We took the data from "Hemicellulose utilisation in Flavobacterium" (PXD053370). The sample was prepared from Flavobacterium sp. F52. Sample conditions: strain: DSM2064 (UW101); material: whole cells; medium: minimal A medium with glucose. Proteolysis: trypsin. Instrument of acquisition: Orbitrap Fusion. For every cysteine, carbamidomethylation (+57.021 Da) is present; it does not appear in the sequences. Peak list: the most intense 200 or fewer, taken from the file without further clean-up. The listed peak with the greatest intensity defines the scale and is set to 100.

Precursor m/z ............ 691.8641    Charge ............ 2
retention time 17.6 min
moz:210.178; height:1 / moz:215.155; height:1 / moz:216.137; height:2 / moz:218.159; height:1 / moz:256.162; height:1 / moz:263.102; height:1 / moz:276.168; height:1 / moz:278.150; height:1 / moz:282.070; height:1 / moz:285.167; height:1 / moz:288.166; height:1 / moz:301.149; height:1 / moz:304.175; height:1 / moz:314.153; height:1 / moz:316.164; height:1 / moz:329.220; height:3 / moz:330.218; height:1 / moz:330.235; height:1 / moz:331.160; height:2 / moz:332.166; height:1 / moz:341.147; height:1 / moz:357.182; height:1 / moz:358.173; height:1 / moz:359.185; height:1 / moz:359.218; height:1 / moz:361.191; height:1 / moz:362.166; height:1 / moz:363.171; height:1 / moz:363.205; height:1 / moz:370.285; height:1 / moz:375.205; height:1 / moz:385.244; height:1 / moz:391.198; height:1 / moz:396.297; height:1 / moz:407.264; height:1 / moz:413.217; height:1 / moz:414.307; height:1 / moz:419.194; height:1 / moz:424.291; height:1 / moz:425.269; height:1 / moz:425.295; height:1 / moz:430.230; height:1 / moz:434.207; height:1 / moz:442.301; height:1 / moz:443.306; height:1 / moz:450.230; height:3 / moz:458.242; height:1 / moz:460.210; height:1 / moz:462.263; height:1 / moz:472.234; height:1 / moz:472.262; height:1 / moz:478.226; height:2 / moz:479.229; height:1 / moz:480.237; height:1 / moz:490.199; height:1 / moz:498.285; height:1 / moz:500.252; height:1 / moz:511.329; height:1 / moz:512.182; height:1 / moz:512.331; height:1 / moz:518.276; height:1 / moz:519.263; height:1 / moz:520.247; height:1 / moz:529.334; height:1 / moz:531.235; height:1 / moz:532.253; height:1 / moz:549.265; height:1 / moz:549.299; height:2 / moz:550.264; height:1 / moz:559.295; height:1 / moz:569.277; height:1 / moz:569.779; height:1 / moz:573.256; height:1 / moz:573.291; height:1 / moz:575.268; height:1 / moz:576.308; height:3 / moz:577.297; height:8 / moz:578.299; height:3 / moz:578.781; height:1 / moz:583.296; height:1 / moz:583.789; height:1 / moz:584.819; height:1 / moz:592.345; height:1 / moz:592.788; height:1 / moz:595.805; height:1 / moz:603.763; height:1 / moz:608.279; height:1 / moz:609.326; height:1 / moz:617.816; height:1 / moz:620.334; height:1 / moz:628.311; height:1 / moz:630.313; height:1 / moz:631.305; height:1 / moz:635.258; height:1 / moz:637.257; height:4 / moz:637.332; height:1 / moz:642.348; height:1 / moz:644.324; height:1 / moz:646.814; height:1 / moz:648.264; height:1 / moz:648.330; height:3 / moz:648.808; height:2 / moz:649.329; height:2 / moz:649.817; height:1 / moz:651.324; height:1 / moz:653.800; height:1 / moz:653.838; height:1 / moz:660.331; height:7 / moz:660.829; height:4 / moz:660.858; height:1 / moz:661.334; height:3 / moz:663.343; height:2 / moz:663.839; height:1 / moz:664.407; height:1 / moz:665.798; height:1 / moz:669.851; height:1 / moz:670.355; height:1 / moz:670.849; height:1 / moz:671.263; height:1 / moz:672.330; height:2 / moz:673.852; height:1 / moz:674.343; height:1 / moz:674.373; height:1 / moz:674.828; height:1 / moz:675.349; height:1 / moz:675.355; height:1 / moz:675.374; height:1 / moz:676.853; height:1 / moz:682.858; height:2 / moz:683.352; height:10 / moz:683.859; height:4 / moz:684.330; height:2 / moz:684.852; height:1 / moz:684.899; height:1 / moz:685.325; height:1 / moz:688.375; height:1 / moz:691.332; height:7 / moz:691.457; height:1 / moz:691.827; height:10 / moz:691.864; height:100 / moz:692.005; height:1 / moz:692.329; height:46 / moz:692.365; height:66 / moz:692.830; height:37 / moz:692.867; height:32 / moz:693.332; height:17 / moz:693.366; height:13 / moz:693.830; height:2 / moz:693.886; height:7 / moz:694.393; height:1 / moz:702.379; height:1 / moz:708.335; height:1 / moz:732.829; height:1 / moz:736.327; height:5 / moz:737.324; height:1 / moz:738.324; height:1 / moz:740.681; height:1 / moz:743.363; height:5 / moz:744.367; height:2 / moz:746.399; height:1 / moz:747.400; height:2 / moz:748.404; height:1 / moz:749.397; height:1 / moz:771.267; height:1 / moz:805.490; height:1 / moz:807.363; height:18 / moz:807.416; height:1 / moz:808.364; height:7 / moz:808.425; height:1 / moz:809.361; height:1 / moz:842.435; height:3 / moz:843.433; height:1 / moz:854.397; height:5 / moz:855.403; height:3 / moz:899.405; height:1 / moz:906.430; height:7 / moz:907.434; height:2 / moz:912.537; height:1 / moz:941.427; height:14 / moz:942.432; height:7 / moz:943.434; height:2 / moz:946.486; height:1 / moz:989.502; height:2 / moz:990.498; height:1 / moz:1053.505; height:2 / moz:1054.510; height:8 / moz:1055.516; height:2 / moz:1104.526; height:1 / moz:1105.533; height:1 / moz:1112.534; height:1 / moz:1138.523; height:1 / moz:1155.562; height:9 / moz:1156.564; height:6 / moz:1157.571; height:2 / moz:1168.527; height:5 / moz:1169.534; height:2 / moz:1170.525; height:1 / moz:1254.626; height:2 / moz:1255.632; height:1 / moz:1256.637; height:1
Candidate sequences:
#1 KVTISYDNSVTR (0.99)
Share of listed intensity explained: 49%; Cleavages seen: 8 of 11; Measured neutral mass: 1381.714 Da; Order not fixed by the main ion series: Y6-D7, S9-V10, T11-R12
Annotated peaks:
276.168  y2
301.149  internal NSV
329.220  b3
414.307  a4
419.194  y7-NH3^2
424.291  b4-H2O
425.269  b4-NH3
425.295  b4-H2O+i
442.301  b4
443.306  b4+i
462.263  y4
511.329  b5-H2O
529.334  b5
569.277  y10-H2O^2
576.308  y5
595.805  b11-H2O^2
682.858  p-H2O^2
683.352  p-NH3^2
683.859  p-NH3^2+i
691.864  p^2
692.365  p^2+i
692.867  p^2+2i
693.366  p^2+3i
807.416  b7
808.425  b7+i
854.397  y7
855.403  y7+i
941.427  y8
942.432  y8+i
943.434  y8+2i
1054.510  y9
1055.516  y9+i
1138.523  y10-NH3
1155.562  y10
1156.564  y10+i
1157.571  y10+2i
1254.626  y11
1255.632  y11+i
1256.637  y11+2i
Another precursor seems to contribute: SKDFVAVM[Oxidation]DEAR, charge 2, m/z 692.33; its peaks: b3 331.160, b4 478.226, b5 577.297, y5 637.257, b6 648.330, y6 736.327, b7 747.400, y7 807.363, y8 906.430, y9 1053.505, y10 1168.527